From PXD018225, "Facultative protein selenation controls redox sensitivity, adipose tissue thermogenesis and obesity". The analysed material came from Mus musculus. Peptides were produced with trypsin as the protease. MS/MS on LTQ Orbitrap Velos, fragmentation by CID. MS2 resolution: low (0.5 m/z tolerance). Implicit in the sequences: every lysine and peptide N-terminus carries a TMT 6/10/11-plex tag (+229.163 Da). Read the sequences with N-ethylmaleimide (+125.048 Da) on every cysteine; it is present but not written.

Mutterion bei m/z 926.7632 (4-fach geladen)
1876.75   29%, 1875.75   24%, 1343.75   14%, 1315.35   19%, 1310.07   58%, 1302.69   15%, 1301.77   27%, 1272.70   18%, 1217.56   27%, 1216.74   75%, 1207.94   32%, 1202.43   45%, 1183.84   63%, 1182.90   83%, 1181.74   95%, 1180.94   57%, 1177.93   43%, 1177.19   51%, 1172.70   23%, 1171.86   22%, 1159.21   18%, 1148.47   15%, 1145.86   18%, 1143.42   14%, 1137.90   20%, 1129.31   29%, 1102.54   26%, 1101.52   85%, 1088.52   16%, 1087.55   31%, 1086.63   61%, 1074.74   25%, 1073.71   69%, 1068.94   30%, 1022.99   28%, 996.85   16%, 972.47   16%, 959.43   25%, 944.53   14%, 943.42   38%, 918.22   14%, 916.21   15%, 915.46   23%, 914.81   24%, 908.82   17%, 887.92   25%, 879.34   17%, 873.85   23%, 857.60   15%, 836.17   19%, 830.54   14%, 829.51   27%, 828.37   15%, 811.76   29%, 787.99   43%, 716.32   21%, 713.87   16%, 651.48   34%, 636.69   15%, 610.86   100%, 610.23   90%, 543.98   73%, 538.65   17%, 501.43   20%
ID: SALQSINE[Methyl]WASQTTDGKLPEVTKDVER
Chance of being right: 90%
Mods: methylation on E8 | Calculated mass: 3703.0037 Da | Explained intensity: 53% | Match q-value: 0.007 | Protein: Serpin H1 (Serpinh1, P19324) | Organism: Mus musculus | Order taken from the database: S1-L3, Q4-I6, G16-K17, P19-E20, V21-D24, V25-R27
Ion assignments:
m/z 538.65: y7(2+)
m/z 1301.77: y9
m/z 651.48: y9(2+)
m/z 972.47: y13(2+)
m/z 1022.99: y14(2+)
m/z 1073.71: y15(2+)
m/z 1137.90: y16(2+)
m/z 1180.94: y17(2+)
m/z 787.99: y17(3+)
m/z 1216.74: y18(2+)
m/z 811.76: y18(3+)
m/z 1310.07: y19(2+)
m/z 873.85: y19(3+)
m/z 1068.94: y24(3+)
m/z 501.43: b3
m/z 829.51: b6
m/z 943.42: b7
m/z 1086.63: b8
m/z 543.98: b8(2+)
m/z 1272.70: b9
m/z 1343.75: b10
m/z 1875.75: b15
m/z 1145.86: b17(2+)
m/z 1202.43: b18(2+)
m/z 1315.35: b20(2+)
m/z 1101.52: b24(3+)
m/z 857.60: y5-H2O
m/z 716.32: b5 or y15(3+)
m/z 959.43: y21(3+) or y6-NH3
m/z 944.53: b7 M+1
m/z 1087.55: b8 M+1
m/z 1302.69: y9 M+1
m/z 1876.75: b15 M+1